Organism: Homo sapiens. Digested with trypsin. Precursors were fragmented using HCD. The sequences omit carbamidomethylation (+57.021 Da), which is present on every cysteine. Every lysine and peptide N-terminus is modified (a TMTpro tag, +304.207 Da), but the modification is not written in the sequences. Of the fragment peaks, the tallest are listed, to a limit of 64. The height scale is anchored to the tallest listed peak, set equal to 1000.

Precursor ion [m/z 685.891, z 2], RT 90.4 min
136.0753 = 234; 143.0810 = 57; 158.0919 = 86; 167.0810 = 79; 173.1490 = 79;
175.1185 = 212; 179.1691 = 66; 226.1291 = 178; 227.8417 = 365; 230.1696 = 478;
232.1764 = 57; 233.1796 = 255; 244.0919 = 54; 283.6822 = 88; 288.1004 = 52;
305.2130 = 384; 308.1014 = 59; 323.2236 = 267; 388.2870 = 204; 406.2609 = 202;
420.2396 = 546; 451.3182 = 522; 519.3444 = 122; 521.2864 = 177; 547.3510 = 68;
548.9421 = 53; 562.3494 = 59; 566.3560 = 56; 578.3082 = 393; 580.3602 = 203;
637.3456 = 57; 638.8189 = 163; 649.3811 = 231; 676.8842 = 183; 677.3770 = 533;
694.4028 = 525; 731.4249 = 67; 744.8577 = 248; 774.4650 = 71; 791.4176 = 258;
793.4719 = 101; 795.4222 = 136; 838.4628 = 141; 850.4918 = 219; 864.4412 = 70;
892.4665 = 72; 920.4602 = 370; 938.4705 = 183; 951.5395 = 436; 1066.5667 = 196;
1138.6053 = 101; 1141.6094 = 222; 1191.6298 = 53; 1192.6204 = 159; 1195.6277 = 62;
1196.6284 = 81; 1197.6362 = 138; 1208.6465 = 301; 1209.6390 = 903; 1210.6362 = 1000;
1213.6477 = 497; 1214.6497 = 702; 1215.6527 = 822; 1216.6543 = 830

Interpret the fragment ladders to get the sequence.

From precursor m/z 685.891 and charge 2+, the neutral mass comes to 1369.767 Da.

The y ladder begins at 19.018 (water plus a proton) and is read from the C-terminus:
y1 451.3182: +432.3004 = K(+304.21)
y2 580.3602: +129.0420 = E
y3 694.4028: +114.0426 = N
y4 793.4719: +99.0691 = V
y5 850.4918: +57.0199 = G
y6 951.5395: +101.0477 = T
Step from the final y ion to the whole peptide (MH+): 419.24 = D with the terminal +304.21

b series (read from the N-terminus; start 1.007, a proton):
b1 420.2396: +419.2323 = D with the terminal +304.21
b2 521.2864: +101.0468 = T
b3 578.3082: +57.0218 = G
b4 677.3770: +99.0688 = V
b5 791.4176: +114.0406 = N
b6 920.4602: +129.0426 = E
Remainder from the last b ion to MH+ minus water: 432.30 = K(+304.21)

Peptide match DTGVNEK; calc. mass 1369.770 Da.

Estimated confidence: near certain
Ions assigned: 451.3182 (y1); 580.3602 (y2); 694.4028 (y3); 793.4719 (y4); 850.4918 (y5); 951.5395 (y6); 420.2396 (b1); 521.2864 (b2); 578.3082 (b3); 677.3770 (b4); 791.4176 (b5); 920.4602 (b6); 562.3494 (y2-H2O); 649.3811 (a4); 892.4665 (a6); 676.8842 (parent-H2O++); 305.2130 (whole tag)